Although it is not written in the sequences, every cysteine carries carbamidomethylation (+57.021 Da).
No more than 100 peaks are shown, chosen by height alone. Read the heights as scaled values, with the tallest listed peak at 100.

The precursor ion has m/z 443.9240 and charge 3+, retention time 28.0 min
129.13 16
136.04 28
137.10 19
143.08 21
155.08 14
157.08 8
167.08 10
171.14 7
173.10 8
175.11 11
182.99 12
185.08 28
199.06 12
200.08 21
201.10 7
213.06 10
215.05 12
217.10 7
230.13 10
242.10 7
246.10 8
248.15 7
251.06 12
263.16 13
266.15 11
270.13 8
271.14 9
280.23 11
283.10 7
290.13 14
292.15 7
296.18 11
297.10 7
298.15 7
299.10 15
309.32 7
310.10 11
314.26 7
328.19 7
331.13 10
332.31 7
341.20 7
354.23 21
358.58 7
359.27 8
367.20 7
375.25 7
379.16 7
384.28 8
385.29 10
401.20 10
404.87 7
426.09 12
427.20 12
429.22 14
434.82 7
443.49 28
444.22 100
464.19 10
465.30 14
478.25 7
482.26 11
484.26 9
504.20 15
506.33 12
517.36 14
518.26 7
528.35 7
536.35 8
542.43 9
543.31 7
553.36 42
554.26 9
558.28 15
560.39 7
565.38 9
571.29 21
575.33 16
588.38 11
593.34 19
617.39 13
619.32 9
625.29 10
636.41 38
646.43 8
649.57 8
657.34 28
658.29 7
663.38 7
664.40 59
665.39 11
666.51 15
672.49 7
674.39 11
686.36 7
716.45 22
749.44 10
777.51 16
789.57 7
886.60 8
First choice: LR(+10)PESALAQAQK(+8), very high, 99%
Modified residues: a heavy SILAC label on R2 and a heavy SILAC label on K12
Molecular formula: C44[13C]12H98N12[15N]6O18
Calculated monoisotopic mass: 1328.7531 Da
Error: -2.2 ppm
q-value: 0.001
Taxon: Homo sapiens
Residues whose order the peaks leave open: L1-R2, P3-E4, A10-Q11
Matched peaks: b6 664.40, y5 553.36, y3 354.23, b5 593.34, b7 777.51, b5-H2O 575.33, y6 666.51, y1 155.08, y4-NH3 465.30, b2-NH3 263.16, b4 506.33, b2 280.23, y2-NH3 266.15, b11^2+ 588.38, y4 482.26, b6 isotope 665.39, y5 isotope 554.26, y5-NH3 536.35, b3-H2O 359.27

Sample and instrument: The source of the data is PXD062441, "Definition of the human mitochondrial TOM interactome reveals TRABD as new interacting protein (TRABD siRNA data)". Organism(s): Homo sapiens. The sample: strain: HEK293 Flp-In T-REx; material: whole cell lysate; medium: SILAC DMEM high glucose with 10% dialyzed FBS; time: 72 h after siRNA transfection; silac mix: TRABD siRNA versus non-targeting siRNA. The proteins had been digested by trypsin. MS instrument: Orbitrap Ascend | fragmentation: HCD. Fragment masses are of low resolution, good to about 0.5 m/z.